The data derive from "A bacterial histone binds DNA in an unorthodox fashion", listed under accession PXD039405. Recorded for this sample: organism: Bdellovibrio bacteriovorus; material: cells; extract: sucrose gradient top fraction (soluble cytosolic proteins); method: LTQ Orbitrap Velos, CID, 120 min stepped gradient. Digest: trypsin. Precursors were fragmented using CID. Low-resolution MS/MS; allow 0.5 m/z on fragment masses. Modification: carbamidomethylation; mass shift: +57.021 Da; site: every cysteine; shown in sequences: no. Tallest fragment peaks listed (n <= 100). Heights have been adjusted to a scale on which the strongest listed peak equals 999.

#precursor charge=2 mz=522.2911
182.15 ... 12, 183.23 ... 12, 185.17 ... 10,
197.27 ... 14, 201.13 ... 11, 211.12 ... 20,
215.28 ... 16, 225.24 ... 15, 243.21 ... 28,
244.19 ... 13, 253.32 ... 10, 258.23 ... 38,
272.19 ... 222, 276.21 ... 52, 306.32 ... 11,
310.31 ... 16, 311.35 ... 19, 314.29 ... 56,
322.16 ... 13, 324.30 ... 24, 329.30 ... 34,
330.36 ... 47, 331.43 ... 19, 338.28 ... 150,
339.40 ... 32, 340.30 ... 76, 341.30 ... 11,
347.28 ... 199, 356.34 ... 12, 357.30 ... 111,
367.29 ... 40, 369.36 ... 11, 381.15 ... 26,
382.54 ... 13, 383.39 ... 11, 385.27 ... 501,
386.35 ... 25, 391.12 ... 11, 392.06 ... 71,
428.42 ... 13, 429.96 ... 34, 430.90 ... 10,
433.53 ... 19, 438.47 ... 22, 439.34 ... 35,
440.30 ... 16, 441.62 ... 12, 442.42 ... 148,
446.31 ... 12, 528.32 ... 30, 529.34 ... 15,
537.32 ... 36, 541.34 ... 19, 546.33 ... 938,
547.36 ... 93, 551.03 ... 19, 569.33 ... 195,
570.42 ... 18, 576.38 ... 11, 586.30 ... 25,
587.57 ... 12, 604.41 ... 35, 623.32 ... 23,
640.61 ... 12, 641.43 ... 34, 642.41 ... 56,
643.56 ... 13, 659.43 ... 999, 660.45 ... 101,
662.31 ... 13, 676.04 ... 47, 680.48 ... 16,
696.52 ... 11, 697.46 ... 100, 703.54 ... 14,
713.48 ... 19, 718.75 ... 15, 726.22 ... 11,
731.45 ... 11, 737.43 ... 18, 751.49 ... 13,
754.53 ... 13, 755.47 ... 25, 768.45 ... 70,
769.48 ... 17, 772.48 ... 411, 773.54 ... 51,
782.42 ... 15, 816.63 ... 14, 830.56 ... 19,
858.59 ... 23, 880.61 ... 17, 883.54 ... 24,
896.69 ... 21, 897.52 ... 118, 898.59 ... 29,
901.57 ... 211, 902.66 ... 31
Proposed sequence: AAEIIAQAEK
ID confidence: very strong, 99%
Calculated mass: 1042.5659 Da
Error: +1.7 ppm
Explained intensity: 77%
Bonds covered: 8 of 9
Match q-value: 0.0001
Marked peaks: 659.43 [y6] | 546.33 [y5] | 385.27 [b4] | 772.48 [y7] | 272.19 [b3] | 901.57 [y8] | 347.28 [y3] | 569.33 [b6] | 442.42 [y8-18^2] | 897.52 [b9] | 357.30 [a4] | 660.45 [y6 M+1] | 697.46 [b7] | 547.36 [y5 M+1] | 768.45 [b8] | 642.41 [y6-17] | 276.21 [y2] | 773.54 [y7 M+1] | 367.29 [b4-18] | 258.23 [y2-18] | 329.30 [y3-18] | 641.43 [y6-18] | 902.66 [y8 M+1] | 528.32 [y5-18] | 898.59 [b9 M+1] | 755.47 [y7-17] | 386.35 [b4 M+1] | 883.54 [y8-18] | 570.42 [b6 M+1] | 769.48 [b8 M+1] | 643.56 [y6-17 M+1]